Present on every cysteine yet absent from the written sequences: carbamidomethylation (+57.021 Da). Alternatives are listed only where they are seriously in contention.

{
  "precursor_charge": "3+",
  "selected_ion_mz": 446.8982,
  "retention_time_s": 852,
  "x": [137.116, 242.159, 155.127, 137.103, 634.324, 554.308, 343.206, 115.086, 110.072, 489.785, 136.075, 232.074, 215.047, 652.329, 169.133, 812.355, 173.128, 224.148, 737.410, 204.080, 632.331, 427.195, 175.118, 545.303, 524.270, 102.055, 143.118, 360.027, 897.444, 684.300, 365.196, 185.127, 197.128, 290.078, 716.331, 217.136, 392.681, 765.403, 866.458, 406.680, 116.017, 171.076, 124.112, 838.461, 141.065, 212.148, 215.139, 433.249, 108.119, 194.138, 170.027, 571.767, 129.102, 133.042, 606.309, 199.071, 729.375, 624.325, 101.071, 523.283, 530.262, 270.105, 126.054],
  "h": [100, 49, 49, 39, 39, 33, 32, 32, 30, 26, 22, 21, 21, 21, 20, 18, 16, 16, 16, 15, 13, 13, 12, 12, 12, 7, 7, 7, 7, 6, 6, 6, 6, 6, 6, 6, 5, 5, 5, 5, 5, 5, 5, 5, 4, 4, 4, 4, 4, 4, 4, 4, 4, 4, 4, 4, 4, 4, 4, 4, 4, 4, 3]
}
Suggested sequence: ACEIR[Label:13C(6)15N(4)]DQITSK[Label:13C(6)15N(2)]
Posterior probability: 99%
Chemical formula: C41[13C]12H93N11[15N]6O20S
Precursor mass error: -0.0 ppm
Share of listed intensity explained: 50%
Bonds covered: 7 of 10
Protein match: DNA repair protein RAD50 (RAD50, Q92878)
Precursor neutral mass: 1337.673 Da
Residues whose order the peaks leave open: R5-I8
Identified fragments:
y1: 155.127
y2: 242.159
y3: 343.206
y7^2: 433.249
y8^2: 489.785
y9^2: 554.308
y10^2: 634.324
b2: 232.074
y1-18: 137.116
y2-18: 224.148
y9-18^2: 545.303
a2: 204.080
internal IR[Label:13C(6)15N(4)]DQ: 523.283
internal EIR[Label:13C(6)15N(4)]D: 524.270
imm(Q): 101.071
imm(E): 102.055
imm(C(cam)): 133.042

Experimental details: The sample comes from Homo sapiens. Peptides were produced with trypsin as the protease. Acquired on Q Exactive with HCD.